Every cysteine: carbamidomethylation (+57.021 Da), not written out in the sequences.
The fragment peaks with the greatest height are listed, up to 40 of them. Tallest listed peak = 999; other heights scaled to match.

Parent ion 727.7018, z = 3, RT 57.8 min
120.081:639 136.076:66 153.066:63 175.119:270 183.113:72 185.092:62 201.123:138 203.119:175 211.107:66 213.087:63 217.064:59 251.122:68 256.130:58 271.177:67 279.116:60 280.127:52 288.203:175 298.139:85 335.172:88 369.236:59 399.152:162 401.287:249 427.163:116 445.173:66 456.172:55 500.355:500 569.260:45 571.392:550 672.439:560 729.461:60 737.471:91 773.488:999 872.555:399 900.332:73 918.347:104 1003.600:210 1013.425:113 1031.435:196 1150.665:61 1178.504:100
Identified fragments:
- y7, 773.488
- immonium F, 120.081
- y6, 672.439
- y5, 571.392
- y4, 500.355
- y8, 872.555
- y1, 175.119
- y3, 401.287
- y9, 1003.600
- b10, 1031.435
- y2, 288.203
- internal PDAD, 399.152
- a2, 201.123
- b10-H2O, 1013.425
- b9, 918.347
- b11, 1178.504
- b3-H2O, 298.139
- b9-H2O, 900.332
- internal FM-CO, 251.122
- y2-NH3, 271.177
- b2-H2O, 211.107
- b4-H2O, 445.173
- internal PD, 213.087
- internal PD-CO, 185.092
- y10, 1150.665
- internal FM, 279.116
- internal PDADG, 456.172
- internal PDADGL, 569.260
Proposed peptide: EVSM(+15.99)PDADGLFMVTTAVIIR
ID confidence: 0.99
Mods: oxidation on M4; Molecular formula: C95H157N23O31S2; Theoretical neutral mass: 2180.0857 Da

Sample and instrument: The sample was obtained from Homo sapiens. The protein sample was treated with trypsin for digestion. Ion dissociation was performed by HCD.